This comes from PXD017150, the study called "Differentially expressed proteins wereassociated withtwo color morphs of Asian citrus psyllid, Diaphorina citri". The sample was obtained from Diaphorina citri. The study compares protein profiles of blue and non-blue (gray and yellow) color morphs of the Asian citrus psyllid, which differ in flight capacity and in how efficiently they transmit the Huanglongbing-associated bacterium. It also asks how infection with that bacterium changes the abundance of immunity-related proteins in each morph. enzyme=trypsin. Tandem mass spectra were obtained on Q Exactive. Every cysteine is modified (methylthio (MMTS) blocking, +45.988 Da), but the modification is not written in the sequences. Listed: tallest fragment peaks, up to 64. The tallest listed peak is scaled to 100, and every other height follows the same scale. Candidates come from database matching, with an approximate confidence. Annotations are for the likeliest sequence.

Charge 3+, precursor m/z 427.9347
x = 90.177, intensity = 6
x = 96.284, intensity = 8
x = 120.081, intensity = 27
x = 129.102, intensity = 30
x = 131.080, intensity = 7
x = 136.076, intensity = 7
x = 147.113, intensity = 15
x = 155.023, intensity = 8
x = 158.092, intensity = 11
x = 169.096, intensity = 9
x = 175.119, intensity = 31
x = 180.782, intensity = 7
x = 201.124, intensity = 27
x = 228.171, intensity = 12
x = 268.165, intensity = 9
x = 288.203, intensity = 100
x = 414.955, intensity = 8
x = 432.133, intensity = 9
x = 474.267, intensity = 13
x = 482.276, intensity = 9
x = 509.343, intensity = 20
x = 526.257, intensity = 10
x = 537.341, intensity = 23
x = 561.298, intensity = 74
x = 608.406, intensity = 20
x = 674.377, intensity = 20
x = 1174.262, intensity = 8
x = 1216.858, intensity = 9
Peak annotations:
m/z 158.092: y1-NH3
m/z 169.096: int. PA
m/z 175.119: y1
m/z 201.124: int. IS
m/z 228.171: b2
m/z 268.165: int. PAV
m/z 288.203: y2
m/z 474.267: y4
m/z 509.343: b5
m/z 561.298: y5
m/z 608.406: b6
m/z 674.377: y6
Candidate: VKLPAVISADLR [firm]
Modifications: none
Chemical formula: C58H104N16O16
Monoisotopic mass: 1280.7816 Da
Explained intensity: 65%
Backbone bonds with an ion: 7 of 11